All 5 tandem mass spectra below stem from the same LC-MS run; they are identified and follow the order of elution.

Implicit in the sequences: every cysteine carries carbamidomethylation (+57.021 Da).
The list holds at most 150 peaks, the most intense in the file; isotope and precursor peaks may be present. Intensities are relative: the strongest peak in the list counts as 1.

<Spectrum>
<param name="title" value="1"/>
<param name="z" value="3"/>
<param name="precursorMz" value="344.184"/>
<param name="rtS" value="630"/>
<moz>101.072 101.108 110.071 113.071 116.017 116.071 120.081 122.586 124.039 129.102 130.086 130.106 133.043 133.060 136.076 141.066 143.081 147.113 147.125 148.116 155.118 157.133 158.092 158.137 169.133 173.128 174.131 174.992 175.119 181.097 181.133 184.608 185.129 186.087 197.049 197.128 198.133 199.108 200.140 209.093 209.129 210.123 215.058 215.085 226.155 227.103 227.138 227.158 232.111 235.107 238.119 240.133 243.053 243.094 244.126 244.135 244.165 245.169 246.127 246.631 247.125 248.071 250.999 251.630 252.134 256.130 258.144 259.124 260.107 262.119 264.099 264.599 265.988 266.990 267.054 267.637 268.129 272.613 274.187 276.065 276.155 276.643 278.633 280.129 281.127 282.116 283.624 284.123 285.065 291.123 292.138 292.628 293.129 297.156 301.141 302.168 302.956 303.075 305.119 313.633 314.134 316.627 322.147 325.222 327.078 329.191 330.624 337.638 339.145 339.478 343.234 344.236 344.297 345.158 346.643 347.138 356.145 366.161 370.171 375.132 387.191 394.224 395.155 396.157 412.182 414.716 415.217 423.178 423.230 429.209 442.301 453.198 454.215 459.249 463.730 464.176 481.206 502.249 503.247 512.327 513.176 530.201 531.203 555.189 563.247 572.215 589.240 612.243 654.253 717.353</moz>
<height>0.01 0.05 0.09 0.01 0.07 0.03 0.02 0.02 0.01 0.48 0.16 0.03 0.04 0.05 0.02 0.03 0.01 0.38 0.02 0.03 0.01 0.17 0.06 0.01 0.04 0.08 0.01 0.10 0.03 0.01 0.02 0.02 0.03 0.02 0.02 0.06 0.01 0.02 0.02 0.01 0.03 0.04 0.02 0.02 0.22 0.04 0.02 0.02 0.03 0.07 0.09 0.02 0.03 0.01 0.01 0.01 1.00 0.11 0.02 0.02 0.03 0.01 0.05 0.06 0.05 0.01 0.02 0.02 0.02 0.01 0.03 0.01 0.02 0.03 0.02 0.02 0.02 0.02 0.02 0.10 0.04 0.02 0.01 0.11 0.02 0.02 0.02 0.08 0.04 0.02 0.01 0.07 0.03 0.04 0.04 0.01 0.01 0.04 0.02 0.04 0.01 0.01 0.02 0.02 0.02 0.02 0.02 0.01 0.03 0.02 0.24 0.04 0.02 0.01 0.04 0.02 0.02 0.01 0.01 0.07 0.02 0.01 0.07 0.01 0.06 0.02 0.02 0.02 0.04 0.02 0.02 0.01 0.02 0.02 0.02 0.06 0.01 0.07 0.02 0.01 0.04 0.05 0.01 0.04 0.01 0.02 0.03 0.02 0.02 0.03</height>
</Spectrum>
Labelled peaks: y1+ +K at 147.113; y2+ +P at 244.165; y2++ at 122.586; y4+ +VV at 442.301; y6+ +DC at 717.353; y7++ +K at 423.230; b2+ +NA at 186.087; b4+ +KD at 429.209; b5+ +C at 589.240; y1-H2O+ at 129.102; y1-NH3+ at 130.086; y2-H2O+ at 226.155; y2-NH3+ at 227.138; y3-H2O+ at 325.222; y7-NH3++ at 414.716; b3-NH3+ at 297.156; b4-NH3+ at 412.182; b5-NH3+ at 572.215; a2+ at 158.092; int. DCV at 375.132; Imm-K at 101.108; Imm-C(cam) at 133.043; y1-H2O+ M+1 at 130.106; y1+ M+1 at 148.116; y2-H2O+ M+1 at 227.158; y2+ M+1 at 245.169
Peptide call: NAKDCVVPK
Match confidence: 0.99
Modifications: only the fixed ones | Elemental formula: C43H75N13O14S | Share of listed intensity explained: 43% | Cleavages seen: 6 of 8 | Protein: Fetuin B (fetub, A0A1S3KK24)

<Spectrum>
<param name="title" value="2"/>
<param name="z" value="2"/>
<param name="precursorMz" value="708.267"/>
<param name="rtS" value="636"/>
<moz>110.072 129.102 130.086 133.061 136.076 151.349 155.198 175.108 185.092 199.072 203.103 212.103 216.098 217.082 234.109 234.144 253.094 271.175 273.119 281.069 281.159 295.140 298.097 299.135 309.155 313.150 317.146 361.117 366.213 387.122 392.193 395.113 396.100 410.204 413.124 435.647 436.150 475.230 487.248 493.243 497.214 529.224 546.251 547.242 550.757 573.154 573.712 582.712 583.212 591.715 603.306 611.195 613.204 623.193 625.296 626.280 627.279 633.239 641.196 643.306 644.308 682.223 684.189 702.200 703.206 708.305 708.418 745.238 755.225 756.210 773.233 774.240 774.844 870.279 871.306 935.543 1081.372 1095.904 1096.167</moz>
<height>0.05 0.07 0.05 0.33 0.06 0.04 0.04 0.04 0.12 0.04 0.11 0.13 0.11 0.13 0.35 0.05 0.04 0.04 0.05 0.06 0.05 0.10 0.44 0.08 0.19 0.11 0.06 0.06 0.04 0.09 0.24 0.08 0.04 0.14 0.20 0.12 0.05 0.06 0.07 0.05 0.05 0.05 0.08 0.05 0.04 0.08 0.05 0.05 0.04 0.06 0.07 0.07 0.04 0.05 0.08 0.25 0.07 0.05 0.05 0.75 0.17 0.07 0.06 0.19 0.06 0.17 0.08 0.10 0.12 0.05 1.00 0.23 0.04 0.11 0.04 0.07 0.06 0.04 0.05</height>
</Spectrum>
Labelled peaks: y1+ +N at 133.061; y2+ +T at 234.109; y5+ +PNT at 546.251; y6+ +P at 643.306; b2+ +CH at 298.097; b3+ +D at 413.124; b4+ +C at 573.154; b5+ +E at 702.200; b6+ +A at 773.233; b6++ at 387.122; b7+ +P at 870.279; b7++ at 435.647; b9+ +PN at 1081.372; b10++ +T at 591.715; y2-H2O+ at 216.098; y2-NH3+ at 217.082; y3-H2O+ at 317.146; y5-NH3+ at 529.224; y6-H2O+ at 625.296; y6-NH3+ at 626.280; b3-H2O+ at 395.113; b5-H2O+ at 684.189; b6-H2O+ at 755.225; b10-H2O++ at 582.712; b11-H2O++ at 633.239; a6+ at 745.238; int. TT-CO at 175.108; int. TT-H2O at 185.092; int. TT at 203.103; int. PN at 212.103; int. HD at 253.094; int. PNT-H2O at 295.140; int. PPN at 309.155; int. PNT at 313.150; int. CEA at 361.117; int. PPNT at 410.204; Imm-H at 110.072; b7++ M+1 at 436.150; b10-H2O++ M+1 at 583.212; y6-NH3+ M+1 at 627.279; y6+ M+1 at 644.308; b5+ M+1 at 703.206; b6+ M+1 at 774.240
Peptide call: CHDCEAPPNTTN
Match confidence: 0.99
Modifications: only the fixed ones | Elemental formula: C54H82N18O23S2 | Share of listed intensity explained: 75% | Cleavages seen: 9 of 11 | Protein: Latexin (LXN, B5X2I6)

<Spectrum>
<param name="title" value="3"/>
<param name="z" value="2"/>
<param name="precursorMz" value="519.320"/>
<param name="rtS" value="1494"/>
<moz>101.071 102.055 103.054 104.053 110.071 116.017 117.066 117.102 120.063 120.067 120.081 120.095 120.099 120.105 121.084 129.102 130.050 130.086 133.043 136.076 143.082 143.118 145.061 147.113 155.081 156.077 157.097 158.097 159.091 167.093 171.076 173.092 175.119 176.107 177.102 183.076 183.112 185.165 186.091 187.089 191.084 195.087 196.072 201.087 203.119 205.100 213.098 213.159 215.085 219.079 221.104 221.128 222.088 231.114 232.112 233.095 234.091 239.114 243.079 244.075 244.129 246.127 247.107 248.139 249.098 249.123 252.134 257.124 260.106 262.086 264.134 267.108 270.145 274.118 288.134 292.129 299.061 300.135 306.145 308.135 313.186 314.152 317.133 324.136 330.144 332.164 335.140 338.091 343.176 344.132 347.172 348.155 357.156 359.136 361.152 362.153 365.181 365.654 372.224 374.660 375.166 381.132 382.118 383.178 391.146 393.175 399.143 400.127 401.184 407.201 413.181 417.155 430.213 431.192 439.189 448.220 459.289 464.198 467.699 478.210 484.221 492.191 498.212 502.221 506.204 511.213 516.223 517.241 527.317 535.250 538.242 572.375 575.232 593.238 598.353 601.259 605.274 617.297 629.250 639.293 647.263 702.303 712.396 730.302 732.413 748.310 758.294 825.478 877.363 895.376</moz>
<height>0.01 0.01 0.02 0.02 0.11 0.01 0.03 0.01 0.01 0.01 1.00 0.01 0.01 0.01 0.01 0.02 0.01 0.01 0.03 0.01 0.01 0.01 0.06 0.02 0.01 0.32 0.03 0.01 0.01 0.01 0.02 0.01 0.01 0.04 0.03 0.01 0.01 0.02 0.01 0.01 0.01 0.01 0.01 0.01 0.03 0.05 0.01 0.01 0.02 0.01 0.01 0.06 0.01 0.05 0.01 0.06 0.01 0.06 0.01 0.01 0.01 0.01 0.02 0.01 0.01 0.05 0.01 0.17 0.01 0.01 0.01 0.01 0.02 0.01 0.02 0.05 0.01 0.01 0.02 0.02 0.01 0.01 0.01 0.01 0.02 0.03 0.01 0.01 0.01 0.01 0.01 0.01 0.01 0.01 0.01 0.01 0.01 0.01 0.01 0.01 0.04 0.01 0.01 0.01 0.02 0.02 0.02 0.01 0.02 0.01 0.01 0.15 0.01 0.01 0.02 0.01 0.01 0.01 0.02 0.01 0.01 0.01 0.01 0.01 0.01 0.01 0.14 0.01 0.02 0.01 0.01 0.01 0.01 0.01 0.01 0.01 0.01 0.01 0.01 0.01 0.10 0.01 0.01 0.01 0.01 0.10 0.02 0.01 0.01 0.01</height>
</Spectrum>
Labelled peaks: y1+ +K at 147.113; y5+ at 527.317; y6+ +A at 598.353; y7+ +N at 712.396; y8+ +I at 825.478; b2+ +VL at 213.159; y1-H2O+ at 129.102; y1-NH3+ at 130.086; a2+ at 185.165
Peptide call: VLINAPPSVK
Match confidence: 0.90
Modifications: none | Elemental formula: C48H84N12O13 | Share of listed intensity explained: 3% | Cleavages seen: 5 of 9 | Protein: A disintegrin and metalloproteinase with thrombospondin motifs 13 (adamts13, A0A1S3NJZ7)
Probably co-isolated: SGFTMVCTH [z=2] - b2+ at 145.061; y1+ at 156.077; y2+ at 257.124; b3+ at 292.129; b4+ at 393.175; y3+ at 417.155; y4+ at 516.223; y5+ at 647.263; y6+ at 748.310; y7+ at 895.376

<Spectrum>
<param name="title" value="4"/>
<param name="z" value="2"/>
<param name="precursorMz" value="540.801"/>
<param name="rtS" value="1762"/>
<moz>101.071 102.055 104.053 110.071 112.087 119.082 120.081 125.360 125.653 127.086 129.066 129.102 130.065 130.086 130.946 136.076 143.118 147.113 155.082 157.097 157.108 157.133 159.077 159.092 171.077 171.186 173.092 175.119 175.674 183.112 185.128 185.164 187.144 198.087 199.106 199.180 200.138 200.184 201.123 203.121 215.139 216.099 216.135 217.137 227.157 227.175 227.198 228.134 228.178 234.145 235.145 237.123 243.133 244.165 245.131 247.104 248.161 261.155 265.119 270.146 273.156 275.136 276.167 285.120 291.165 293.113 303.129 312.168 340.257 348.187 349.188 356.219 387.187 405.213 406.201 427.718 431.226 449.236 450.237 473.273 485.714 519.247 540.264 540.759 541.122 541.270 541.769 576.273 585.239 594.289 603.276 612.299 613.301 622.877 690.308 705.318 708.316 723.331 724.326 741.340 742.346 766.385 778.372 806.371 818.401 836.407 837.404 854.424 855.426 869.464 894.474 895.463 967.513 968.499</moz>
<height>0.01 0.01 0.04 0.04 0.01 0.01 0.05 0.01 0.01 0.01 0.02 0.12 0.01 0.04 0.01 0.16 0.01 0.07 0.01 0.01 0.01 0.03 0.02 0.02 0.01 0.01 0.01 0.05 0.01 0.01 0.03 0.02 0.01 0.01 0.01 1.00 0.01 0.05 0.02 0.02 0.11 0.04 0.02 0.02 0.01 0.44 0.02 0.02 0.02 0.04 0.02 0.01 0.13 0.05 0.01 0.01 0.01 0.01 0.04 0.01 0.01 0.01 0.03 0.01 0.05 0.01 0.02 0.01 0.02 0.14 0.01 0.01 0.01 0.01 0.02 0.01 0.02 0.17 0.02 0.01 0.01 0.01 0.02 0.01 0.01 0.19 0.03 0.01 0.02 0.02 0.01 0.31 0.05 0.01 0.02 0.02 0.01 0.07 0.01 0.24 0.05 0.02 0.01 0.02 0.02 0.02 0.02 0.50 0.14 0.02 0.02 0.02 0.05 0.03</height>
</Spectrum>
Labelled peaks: y1+ +K at 147.113; y2+ +S at 234.145; y3+ +G at 291.165; y4+ +G at 348.187; y5+ +T at 449.236; y6+ +Y at 612.299; y7+ +E at 741.340; y8+ +L at 854.424; y8++ at 427.718; y9+ +L at 967.513; b2+ +LL at 227.175; b3+ +L at 340.257; y1-H2O+ at 129.102; y1-NH3+ at 130.086; y2-H2O+ at 216.135; y3-H2O+ at 273.156; y5-H2O+ at 431.226; y6-H2O+ at 594.289; y7-H2O+ at 723.331; y8-H2O+ at 836.407; a2+ at 199.180; int. TG at 159.077; int. TGG-H2O at 198.087; int. LE-CO at 215.139; int. TGG at 216.099; int. YT-CO at 237.123; int. LE at 243.133; int. YT at 265.119; int. EY at 293.113; int. TGGS at 303.129; int. LLE at 356.219; Imm-E at 102.055; Imm-Y at 136.076; a2+ M+1 at 200.184; b2+ M+1 at 228.178; y4+ M+1 at 349.188; y5+ M+1 at 450.237; y6+ M+1 at 613.301; y7+ M+1 at 742.346; y8-H2O+ M+1 at 837.404; y8+ M+1 at 855.426
Peptide call: LLLEYTGGSK
Match confidence: 0.99
Modifications: none | Elemental formula: C49H81N11O16 | Share of listed intensity explained: 75% | Cleavages seen: 9 of 9 | Protein: Cation-independent mannose-6-phosphate receptor isoform X1 (LOC106571395, A0A1S3M9P5)

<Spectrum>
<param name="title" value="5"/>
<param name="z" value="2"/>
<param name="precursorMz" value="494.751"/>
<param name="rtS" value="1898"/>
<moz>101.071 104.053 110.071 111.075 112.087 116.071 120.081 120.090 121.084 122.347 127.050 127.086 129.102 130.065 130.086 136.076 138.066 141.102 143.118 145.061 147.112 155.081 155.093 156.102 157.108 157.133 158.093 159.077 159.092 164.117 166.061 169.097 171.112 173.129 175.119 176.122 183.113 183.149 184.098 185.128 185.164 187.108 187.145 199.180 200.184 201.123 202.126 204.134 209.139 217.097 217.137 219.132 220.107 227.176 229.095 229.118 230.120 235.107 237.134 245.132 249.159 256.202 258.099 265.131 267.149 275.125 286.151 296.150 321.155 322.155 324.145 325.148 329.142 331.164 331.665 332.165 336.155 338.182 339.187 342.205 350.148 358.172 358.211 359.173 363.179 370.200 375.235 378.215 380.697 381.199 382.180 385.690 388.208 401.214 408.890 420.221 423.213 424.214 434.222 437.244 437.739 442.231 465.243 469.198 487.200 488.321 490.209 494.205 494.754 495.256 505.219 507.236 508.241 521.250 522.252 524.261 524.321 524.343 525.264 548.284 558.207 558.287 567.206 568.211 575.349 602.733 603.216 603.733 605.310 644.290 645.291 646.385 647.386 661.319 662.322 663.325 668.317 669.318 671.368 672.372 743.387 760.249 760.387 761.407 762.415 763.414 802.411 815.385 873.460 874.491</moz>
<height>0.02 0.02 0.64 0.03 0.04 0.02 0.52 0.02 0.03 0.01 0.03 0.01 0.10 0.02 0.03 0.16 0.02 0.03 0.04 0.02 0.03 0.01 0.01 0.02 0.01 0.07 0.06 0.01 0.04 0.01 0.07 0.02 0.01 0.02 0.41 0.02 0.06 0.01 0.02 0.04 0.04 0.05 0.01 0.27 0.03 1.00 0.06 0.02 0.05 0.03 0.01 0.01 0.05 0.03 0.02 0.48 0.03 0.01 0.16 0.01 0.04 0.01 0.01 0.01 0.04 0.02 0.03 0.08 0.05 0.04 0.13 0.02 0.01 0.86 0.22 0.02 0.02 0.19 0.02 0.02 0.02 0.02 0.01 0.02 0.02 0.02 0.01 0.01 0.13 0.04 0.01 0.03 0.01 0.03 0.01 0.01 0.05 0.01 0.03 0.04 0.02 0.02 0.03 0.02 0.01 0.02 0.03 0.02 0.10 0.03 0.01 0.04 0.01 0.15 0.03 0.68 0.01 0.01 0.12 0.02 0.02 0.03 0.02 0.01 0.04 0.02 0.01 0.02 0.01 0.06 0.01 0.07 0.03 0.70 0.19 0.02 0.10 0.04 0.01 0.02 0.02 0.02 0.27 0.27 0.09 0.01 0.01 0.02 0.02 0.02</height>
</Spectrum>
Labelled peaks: y1+ +R at 175.119; y2+ +Y at 338.182; y3+ +W at 524.261; y4+ +H at 661.319; y4++ at 331.164; y5+ +V at 760.387; y5++ at 380.697; y6++ +L at 437.244; b2+ +DL at 229.118; b4+ +VH at 465.243; y1-H2O+ at 157.108; y1-NH3+ at 158.093; y2-NH3+ at 321.155; y3-NH3+ at 507.236; y4-NH3+ at 644.290; a2+ at 201.123; p++ at 494.754; int. VH-CO at 209.139; int. VH at 237.134; int. HW-CO at 296.150; int. WY-CO at 322.155; int. HW at 324.145; int. WY at 350.148; int. VHW at 423.213; Imm-H at 110.071; Imm-R-NH3 at 112.087; Imm-Y at 136.076; Imm-W at 159.092; Imm-H M+1 at 111.075; y1+ M+1 at 176.122; a2+ M+1 at 202.126; b2+ M+1 at 230.120; int. HW M+1 at 325.148; y4++ M+1 at 331.665; y4++ M+2 at 332.165; y2+ M+1 at 339.187; y5++ M+1 at 381.199; int. VHW M+1 at 424.214; p++ M+1 at 495.256; y3-NH3+ M+1 at 508.241; y3+ M+1 at 525.264; y4-NH3+ M+1 at 645.291; y4+ M+1 at 662.322; y4+ M+2 at 663.325
Peptide call: DLVHWYR
Match confidence: 0.99
Modifications: none | Elemental formula: C47H65N13O11 | Share of listed intensity explained: 66% | Cleavages seen: 6 of 6 | Protein: Plasma protease C1 inhibitor isoform X1 (LOC106609962, A0ABM3F5N5)

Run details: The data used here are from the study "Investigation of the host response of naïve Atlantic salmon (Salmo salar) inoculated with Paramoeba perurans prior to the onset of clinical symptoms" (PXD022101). Taxonomy: Salmo salar. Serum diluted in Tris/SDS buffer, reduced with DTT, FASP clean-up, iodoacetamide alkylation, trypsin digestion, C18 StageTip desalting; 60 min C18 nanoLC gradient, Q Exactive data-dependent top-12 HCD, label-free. Experimental condition: material: blood serum. Cleaved with trypsin. How were the spectra acquired? On Q Exactive, using HCD.